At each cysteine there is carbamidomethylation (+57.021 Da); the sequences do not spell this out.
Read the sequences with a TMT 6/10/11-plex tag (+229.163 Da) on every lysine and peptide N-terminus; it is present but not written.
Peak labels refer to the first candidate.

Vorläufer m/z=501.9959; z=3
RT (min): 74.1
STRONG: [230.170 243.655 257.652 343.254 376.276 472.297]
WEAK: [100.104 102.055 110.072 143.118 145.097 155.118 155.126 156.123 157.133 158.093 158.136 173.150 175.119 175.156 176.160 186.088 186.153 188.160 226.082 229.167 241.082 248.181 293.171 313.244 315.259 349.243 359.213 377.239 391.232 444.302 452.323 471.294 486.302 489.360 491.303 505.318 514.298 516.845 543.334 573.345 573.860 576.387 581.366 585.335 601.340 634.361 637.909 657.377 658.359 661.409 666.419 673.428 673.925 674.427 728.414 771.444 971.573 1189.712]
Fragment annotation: y1 +K at 376.276 | y4^2 +GIK at 452.323 | y5^2 +E at 516.845 | y6^2 +E at 581.366 | b1 +L at 343.254 | b2 +E at 472.297 | b3 +E at 601.340 | b4 +G at 658.359 | b5 +I at 771.444 | a1 at 315.259 | a2 at 444.302 | a3 at 573.345 | imm(E) at 102.055 | cleaved tag at 230.170
Sequence: LEEGIKK (prob. 99%)
Modifications: only the fixed ones
Precursor mass error: +1.2 ppm
Share of listed intensity explained: 48%
Backbone bonds with an ion: 6 of 6
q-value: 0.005
Taxon: Emiliania huxleyi
Measured neutral mass: 1502.966 Da

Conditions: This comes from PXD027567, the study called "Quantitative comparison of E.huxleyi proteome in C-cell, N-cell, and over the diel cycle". The sample was sourced from Emiliania huxleyi. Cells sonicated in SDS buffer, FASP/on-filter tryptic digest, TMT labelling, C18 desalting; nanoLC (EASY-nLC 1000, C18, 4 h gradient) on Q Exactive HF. Digested with trypsin. Mass spectrometer Q Exactive HF, fragmentation HCD.